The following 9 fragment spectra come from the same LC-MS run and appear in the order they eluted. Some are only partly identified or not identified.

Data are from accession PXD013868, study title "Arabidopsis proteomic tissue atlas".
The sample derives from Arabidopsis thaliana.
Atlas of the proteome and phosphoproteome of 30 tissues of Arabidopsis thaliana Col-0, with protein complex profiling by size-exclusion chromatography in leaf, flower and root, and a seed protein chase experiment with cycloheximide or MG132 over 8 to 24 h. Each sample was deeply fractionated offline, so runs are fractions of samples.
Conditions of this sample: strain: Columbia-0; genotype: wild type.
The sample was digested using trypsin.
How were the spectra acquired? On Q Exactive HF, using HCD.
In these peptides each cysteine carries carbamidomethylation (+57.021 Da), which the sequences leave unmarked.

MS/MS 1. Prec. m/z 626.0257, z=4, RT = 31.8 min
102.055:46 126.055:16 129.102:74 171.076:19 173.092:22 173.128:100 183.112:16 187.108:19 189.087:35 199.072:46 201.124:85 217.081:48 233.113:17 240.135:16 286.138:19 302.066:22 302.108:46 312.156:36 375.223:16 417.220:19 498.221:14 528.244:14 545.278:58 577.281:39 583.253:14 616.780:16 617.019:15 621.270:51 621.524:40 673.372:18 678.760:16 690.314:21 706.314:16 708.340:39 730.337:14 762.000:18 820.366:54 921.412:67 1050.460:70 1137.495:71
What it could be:
* ESSEEERGHAEKFM(ox)EYQNQR as its M+1 isotope (confidence 0.90)
Molecular formula: C102H154N32O40S | Matched intensity: 30% | Bonds covered: 5 of 19 | Residues the ladder does not order: E1-S2, S3-H9, A10-E15, N18-R20
Peak assignments: 417.220 is y3 | 545.278 is y4 | 708.340 is y5 | 730.337 is y11^2 | 762.000 is y18^3 | 217.081 is b2 | 199.072 is b2-H2O | 102.055 is a1 | 189.087 is a2 | 621.270 is precursor-H2O^4 | 621.524 is precursor-H2O^4 M+1

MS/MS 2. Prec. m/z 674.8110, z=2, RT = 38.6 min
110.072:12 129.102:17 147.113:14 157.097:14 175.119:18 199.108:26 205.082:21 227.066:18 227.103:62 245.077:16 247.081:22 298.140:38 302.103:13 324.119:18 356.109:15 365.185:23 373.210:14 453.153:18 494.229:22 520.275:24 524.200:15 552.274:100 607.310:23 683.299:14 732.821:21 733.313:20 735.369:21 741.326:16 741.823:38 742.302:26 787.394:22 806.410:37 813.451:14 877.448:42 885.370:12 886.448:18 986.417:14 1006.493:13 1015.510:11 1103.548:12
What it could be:
* EDPEAAQIEAM(ox)K as its M+1 isotope (confidence 0.99)
Molecular formula: C55H90N14O23S | Matched intensity: 61% | Bonds covered: 9 of 11 | Residues the ladder does not order: E1-D2, A10-M11
Peak assignments: 147.113 is y1 | 365.185 is y3 | 494.229 is y4 | 607.310 is y5 | 735.369 is y6 | 806.410 is y7 | 877.448 is y8 | 1006.493 is y9 | 1103.548 is y10 | 552.274 is y10^2 | 245.077 is b2 | 129.102 is y1-H2O | 813.451 is y8-CH4SO | 520.275 is y10-CH4SO^2 | 227.066 is b2-H2O | 324.119 is b3-H2O | 524.200 is b5-H2O | 199.108 is internal PE-CO | 227.103 is internal PE | 298.140 is internal PEA

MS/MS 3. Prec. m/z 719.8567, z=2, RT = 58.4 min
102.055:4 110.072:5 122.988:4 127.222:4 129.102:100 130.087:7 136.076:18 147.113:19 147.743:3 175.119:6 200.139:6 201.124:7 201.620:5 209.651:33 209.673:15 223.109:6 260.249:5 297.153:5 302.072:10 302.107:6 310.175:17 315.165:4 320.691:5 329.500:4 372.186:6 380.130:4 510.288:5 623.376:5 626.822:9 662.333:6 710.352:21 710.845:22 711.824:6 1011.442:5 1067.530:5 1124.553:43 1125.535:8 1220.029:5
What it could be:
* DAKGN(deam)DVDLSIYK (confidence 0.90)
Molecular formula: C62H99N15O24 | Error: +0.1 ppm | Matched intensity: 61% | Bonds covered: 8 of 12 | Residues the ladder does not order: N5-D8, S10-I11
Peak assignments: 147.113 is y1 | 310.175 is y2 | 510.288 is y4 | 623.376 is y5 | 1067.530 is y9 | 1124.553 is y10 | 626.822 is y11^2 | 662.333 is y12^2 | 315.165 is b3 | 372.186 is b4 | 129.102 is y1-H2O | 130.087 is y1-NH3 | 297.153 is b3-H2O | 710.845 is precursor-H2O^2 | 136.076 is Imm-Y

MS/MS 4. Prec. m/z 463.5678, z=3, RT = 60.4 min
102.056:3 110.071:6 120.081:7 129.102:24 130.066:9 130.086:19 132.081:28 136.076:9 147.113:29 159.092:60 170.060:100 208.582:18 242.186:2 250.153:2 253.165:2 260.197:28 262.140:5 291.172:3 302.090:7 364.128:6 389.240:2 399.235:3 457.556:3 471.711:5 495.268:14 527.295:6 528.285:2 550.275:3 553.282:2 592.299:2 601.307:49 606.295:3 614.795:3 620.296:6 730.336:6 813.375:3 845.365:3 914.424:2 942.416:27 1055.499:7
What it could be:
* WPDSDRIEEIK as its M+1 isotope (confidence 0.99)
Molecular formula: C61H94N16O21 | Matched intensity: 46% | Bonds covered: 5 of 10 | Residues the ladder does not order: P2-D3, S4-E8
Peak assignments: 147.113 is y1 | 260.197 is y2 | 389.240 is y3 | 495.268 is y8^2 | 601.307 is y10^2 | 129.102 is y1-H2O | 130.086 is y1-NH3 | 242.186 is y2-H2O | 592.299 is y10-H2O^2 | 457.556 is precursor-NH3^3 | 399.235 is internal RIE | 102.056 is Imm-E | 159.092 is Imm-W

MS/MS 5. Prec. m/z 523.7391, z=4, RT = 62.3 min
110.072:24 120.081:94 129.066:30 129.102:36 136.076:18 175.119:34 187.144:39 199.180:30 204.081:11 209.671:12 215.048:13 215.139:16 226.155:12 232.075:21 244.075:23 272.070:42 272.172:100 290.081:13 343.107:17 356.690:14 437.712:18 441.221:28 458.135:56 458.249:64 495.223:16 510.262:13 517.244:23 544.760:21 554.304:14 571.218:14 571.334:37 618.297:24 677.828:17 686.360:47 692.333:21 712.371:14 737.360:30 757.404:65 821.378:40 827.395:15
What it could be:
* ACSEDPKLESFDSALHER as its M+1 isotope (confidence 0.90)
Molecular formula: C87H135N25O33S | Matched intensity: 24% | Bonds covered: 7 of 17 | Residues the ladder does not order: A1-C2, S3-D5, P6-F11, S13-A14, H16-E17
Peak assignments: 175.119 is y1 | 441.221 is y3 | 554.304 is y4 | 712.371 is y6 | 356.690 is y6^2 | 827.395 is y7 | 510.262 is y13^3 | 232.075 is b2 | 204.081 is a2 | 110.072 is Imm-H | 120.081 is Imm-F

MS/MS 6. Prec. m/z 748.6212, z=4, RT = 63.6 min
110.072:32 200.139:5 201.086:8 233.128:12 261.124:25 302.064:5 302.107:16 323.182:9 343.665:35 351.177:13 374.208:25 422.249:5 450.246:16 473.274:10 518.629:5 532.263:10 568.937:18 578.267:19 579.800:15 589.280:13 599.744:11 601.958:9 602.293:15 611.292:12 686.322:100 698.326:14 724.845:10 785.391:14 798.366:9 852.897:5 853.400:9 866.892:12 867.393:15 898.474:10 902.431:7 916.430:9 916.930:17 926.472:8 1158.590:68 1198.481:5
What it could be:
* AAAHVAIYEHNVGDM(ox)HVPYIVPGENGGR as its M+2 isotope (confidence 0.90)
Molecular formula: C131H197N39O40S | Matched intensity: 76% | Bonds covered: 10 of 27 | Residues the ladder does not order: A1-H4, A6-E9, H10-D14, P18-Y19, P22-R28
Peak assignments: 686.322 is y7 | 343.665 is y7^2 | 785.391 is y8 | 898.474 is y9 | 1158.590 is y11 | 579.800 is y11^2 | 351.177 is b4 | 450.246 is b5 | 926.472 is b9 | 724.845 is b14^2 | 798.366 is b15^2 | 866.892 is b16^2 | 578.267 is b16^3 | 916.430 is b17^2 | 611.292 is b17^3 | 323.182 is a4 | 422.249 is a5 | 233.128 is internal PY-CO | 261.124 is internal PY | 374.208 is internal PYI | 473.274 is internal VPYI | 110.072 is Imm-H | 867.393 is b16^2 M+1 | 916.930 is b17^2 M+1

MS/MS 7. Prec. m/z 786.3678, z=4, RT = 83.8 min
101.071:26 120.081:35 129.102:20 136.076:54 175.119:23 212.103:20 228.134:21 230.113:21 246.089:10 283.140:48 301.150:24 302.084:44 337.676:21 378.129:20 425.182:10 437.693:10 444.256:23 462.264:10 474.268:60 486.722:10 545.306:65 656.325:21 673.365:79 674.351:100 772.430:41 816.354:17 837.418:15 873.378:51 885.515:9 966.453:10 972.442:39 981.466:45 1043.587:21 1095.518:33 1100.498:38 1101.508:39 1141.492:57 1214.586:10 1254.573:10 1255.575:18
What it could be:
* GATAYLNMEPGDCHGDHTAVSALVQAGIER as its M+2 isotope (confidence 0.70)
* GATAYLN(deam)MEPGDCHGDHTAVSALVQAGIER as its M+1 isotope (confidence 0.20)
Peak assignments for the first candidate: 175.119 is y1 | 474.268 is y4 | 545.306 is y5 | 673.365 is y6 | 772.430 is y7 | 885.515 is y8 | 1043.587 is y10 | 1095.518 is y21^2 | 230.113 is b3 | 301.150 is b4 | 212.103 is b3-H2O | 283.140 is b4-H2O | 101.071 is a2 | 228.134 is internal LN | 246.089 is internal NM | 425.182 is internal DHTA | 136.076 is Imm-Y

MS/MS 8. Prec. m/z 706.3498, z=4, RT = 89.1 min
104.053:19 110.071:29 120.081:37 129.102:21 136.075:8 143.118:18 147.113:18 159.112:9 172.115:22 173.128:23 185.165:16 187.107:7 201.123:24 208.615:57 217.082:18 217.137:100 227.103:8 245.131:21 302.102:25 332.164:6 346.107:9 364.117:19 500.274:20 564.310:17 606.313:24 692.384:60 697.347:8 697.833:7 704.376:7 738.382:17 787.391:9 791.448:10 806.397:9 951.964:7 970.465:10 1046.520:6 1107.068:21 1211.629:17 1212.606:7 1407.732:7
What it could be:
* MLSEM(ox)PEVTELHPVPDAHVPLMGFK as its M+2 isotope (confidence 0.90)
Molecular formula: C126H198N30O37S3 | Matched intensity: 70% | Bonds covered: 10 of 24 | Residues the ladder does not order: M1-L2, P6-H12, P13-V14, P15-D16, A17-H18, P20-F24
Peak assignments: 147.113 is y1 | 692.384 is y6 | 791.448 is y7 | 500.274 is y9^2 | 1211.629 is y11 | 606.313 is y11^2 | 1407.732 is y13 | 704.376 is y13^2 | 1107.068 is y20^2 | 738.382 is y20^3 | 787.391 is y21^3 | 245.131 is b2 | 332.164 is b3 | 129.102 is y1-H2O | 217.137 is a2 | 173.128 is internal LS-CO | 201.123 is internal LS | 217.082 is internal SE | 227.103 is internal PE | 346.107 is internal SEM(ox)-H2O | 364.117 is internal SEM(ox) | 104.053 is Imm-M | 110.071 is Imm-H | 120.081 is Imm-F

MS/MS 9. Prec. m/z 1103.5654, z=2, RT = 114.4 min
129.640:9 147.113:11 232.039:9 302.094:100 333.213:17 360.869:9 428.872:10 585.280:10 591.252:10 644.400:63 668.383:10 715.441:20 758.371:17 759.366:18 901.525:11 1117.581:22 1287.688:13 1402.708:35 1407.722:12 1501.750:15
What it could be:
* SIENM(ox)LVDGIDTWAPTLSVK as its M+1 isotope (confidence 0.90)
Molecular formula: C97H157N23O33S | Matched intensity: 48% | Bonds covered: 9 of 19 | Residues the ladder does not order: S1-M5, L6-V7, G9-I10, D11-T12, P15-L17, S18-V19
Peak assignments: 147.113 is y1 | 333.213 is y3 | 644.400 is y6 | 715.441 is y7 | 901.525 is y8 | 1117.581 is y10 | 1287.688 is y12 | 1402.708 is y13 | 591.252 is b5